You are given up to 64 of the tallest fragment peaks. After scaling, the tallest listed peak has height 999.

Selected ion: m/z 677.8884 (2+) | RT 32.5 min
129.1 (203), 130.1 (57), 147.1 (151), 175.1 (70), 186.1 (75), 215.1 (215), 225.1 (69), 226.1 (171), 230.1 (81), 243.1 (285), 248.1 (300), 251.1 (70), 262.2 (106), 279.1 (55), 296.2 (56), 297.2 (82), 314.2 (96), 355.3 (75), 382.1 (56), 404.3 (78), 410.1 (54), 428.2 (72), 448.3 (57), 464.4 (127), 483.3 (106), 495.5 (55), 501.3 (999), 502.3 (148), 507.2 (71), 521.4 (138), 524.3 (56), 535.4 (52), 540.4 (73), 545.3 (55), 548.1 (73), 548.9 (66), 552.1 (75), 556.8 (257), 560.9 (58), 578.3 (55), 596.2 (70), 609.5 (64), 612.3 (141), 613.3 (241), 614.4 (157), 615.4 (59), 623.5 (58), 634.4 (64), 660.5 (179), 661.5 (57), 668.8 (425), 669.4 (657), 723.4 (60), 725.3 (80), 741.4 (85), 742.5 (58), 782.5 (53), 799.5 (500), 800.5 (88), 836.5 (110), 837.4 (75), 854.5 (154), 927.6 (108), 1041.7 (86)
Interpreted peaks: y1 +K = 147.1, y2 +T = 248.1, y4 +GV = 404.3, y5 +P = 501.3, y6 +I = 614.4, y8 +GQ = 799.5, y9 +K = 927.6, y9 2+ = 464.4, y10 +N = 1041.7, y10 2+ = 521.4, y11 2+ +A = 556.8, b2 +EL = 243.1, b3 +A = 314.2, b4 +N = 428.2, b6 +KG = 613.3, b7 +Q = 741.4, b8 +I = 854.5, y1-H2O = 129.1, y2-H2O = 230.1, y5-H2O = 483.3, y8-NH3 = 782.5, b2-H2O = 225.1, b2-NH3 = 226.1, b3-H2O = 296.2, b3-NH3 = 297.2, b7-H2O = 723.4, b8-H2O = 836.5, a2 = 215.1, precursor-H2O 2+ = 668.8, y5 isotope = 502.3, y6 isotope = 615.4, y8 isotope = 800.5
Putative peptide: ELANKGQIPGVTK - high
Mass error: +0.5 ppm
Explained intensity: 67%
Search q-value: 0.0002
Protein: Small ribosomal subunit protein uS14 (rpsN, A0A147HZS0)

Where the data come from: The study's record names Rhizobium sp. Leaf68 and Sphingomonas sp. Leaf257. The proteins underwent trypsin digestion. Recorded with HCD fragmentation (instrument: Orbitrap Fusion). MS2 resolution: low (0.5 m/z tolerance).